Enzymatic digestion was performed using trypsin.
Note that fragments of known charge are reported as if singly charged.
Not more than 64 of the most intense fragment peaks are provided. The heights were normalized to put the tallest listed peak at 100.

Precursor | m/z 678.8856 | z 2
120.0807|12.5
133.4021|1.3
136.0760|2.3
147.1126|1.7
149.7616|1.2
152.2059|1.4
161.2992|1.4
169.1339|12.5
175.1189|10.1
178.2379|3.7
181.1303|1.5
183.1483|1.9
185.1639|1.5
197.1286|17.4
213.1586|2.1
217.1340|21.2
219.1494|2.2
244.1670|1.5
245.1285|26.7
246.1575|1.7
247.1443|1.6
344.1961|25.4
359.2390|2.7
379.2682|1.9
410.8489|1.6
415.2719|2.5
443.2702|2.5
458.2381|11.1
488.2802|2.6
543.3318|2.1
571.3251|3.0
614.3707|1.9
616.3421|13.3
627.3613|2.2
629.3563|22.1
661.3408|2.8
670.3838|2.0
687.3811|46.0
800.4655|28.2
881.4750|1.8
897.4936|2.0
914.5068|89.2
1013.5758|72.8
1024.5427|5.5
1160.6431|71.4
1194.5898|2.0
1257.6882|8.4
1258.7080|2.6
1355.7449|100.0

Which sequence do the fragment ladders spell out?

The precursor, m/z 678.8856 with charge state 2+, has neutral mass 1355.757 Da.

In the y series, reading runs from the C-terminus and begins at water plus a proton (19.018):
y1 175.1189: +156.1011 = R
y2 246.1575: +71.0386 = A
y3 359.2390: +113.0815 = L/I
y4 488.2802: +129.0412 = E
y5 616.3421: +128.0619 = Q
y6 687.3811: +71.0390 = A
y7 800.4655: +113.0844 = L/I
y8 914.5068: +114.0413 = N
y9 1013.5758: +99.0690 = V
y10 1160.6431: +147.0673 = F
y11 1257.6882: +97.0451 = P
Last y ion to whole peptide (MH+): 99.08 = V

Start at 1.007 (a proton) and follow the b series from the N-terminus:
b2 197.1286: +196.1213 = a gap that may be P + V (this step gives no order)
b3 344.1961: +147.0675 = F
b4 443.2702: +99.0741 = V
b6 670.3838: +227.1136 = a gap that may be L/I + N, or Q + V (this step gives no order)

So the match is VPFVNLAQELAR, and its mass works out to 1355.756 Da. Note that the steps do not separate L from I.

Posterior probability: 99%
Fragment assignments: 120.0807: Imm-F | 169.1339: a2 | 175.1189: y1 | 197.1286: b2 | 217.1340: int. PF-CO | 219.1494: int. FV-CO | 245.1285: int. PF | 246.1575: y2 | 247.1443: int. FV | 344.1961: b3 | 359.2390: y3 | 415.2719: a4 | 443.2702: b4 | 458.2381: int. PFVN | 488.2802: y4 | 571.3251: int. PFVNL | 616.3421: y5 | 629.3563: y11²⁺ | 670.3838: b6 | 687.3811: y6 | 800.4655: y7 | 897.4936: y8-NH3 | 914.5068: y8 | 1013.5758: y9 | 1160.6431: y10 | 1257.6882: y11